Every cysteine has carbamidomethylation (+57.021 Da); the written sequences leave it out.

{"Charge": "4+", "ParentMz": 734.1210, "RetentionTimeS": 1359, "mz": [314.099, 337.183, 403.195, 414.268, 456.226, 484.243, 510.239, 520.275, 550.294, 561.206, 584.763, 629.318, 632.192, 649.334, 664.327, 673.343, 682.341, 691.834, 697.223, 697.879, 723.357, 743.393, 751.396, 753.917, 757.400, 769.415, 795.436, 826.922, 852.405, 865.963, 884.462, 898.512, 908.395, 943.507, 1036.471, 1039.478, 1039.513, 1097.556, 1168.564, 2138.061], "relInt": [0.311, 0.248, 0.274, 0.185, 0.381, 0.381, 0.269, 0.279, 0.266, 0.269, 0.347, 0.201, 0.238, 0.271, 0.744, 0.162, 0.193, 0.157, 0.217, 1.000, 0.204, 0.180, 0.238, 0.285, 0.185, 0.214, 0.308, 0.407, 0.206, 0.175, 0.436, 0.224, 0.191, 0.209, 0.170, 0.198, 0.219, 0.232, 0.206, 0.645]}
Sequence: KPEEPTIDEELEEPTVAEKPEEPAVK
Posterior probability: 90%
Mods: none
Molecular formula: C128H205N29O49
Intensity explained: 41%
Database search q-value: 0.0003
Order not shown by the fragments: K1-E4, P5-T6, D8-E9, P14-K19, P20-E22, P23-K26
Explained peaks: 414.268 = y4, 769.415 = y7, 697.879 = y13^2, 826.922 = y15^2, 484.243 = b4, 682.341 = b6, 795.436 = b7, 1039.478 = b9, 584.763 = b10^2, 751.396 = y7-H2O, 1168.564 = y21-NH3^2, 337.183 = b3-H2O, 664.327 = b6-H2O

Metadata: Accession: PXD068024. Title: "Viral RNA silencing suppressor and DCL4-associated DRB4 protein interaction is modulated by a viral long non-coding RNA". The sample analysed here came from Nicotiana benthamiana. The proteins were cleaved with trypsin.